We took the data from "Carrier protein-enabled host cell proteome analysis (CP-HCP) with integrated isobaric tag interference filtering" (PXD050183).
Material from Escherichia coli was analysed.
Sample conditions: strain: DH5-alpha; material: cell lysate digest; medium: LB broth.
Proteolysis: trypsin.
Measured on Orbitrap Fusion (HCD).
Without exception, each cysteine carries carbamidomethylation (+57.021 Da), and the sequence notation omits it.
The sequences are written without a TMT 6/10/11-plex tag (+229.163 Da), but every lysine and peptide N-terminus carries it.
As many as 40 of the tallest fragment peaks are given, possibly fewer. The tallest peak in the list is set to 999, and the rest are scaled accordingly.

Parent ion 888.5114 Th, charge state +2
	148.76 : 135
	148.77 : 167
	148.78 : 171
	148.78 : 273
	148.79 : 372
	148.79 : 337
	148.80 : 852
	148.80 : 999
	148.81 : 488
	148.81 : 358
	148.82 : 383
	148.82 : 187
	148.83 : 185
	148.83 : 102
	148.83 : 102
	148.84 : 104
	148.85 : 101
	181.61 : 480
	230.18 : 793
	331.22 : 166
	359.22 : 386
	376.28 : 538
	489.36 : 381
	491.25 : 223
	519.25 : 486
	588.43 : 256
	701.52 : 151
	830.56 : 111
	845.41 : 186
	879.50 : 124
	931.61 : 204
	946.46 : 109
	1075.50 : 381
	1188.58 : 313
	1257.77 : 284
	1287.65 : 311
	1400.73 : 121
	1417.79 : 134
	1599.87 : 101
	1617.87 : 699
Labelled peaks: [(331.22, "a1"), (359.22, "b1"), (376.28, "y1"), (489.36, "y2"), (491.25, "a2"), (519.25, "b2"), (588.43, "y3"), (701.52, "y4"), (830.56, "y5"), (845.41, "b5"), (879.50, "parent-H2O++"), (931.61, "y6"), (946.46, "b6"), (1075.50, "b7"), (1188.58, "b8"), (1257.77, "y9"), (1287.65, "b9"), (1400.73, "b10"), (1417.79, "y10")]
Hits:
* ECPTQTEIVLK: 99%
PTMs: only the fixed ones
Elemental formula: C72[13C]8H136N16[15N]2O24S
Calculated monoisotopic mass: 1774.9905 Da
Intensity explained: 40%
Bonds covered: 8 of 10
Protein's organism: Escherichia coli
Specificity: one end was not made by the enzyme
Order not fixed by the main ion series: P3-Q5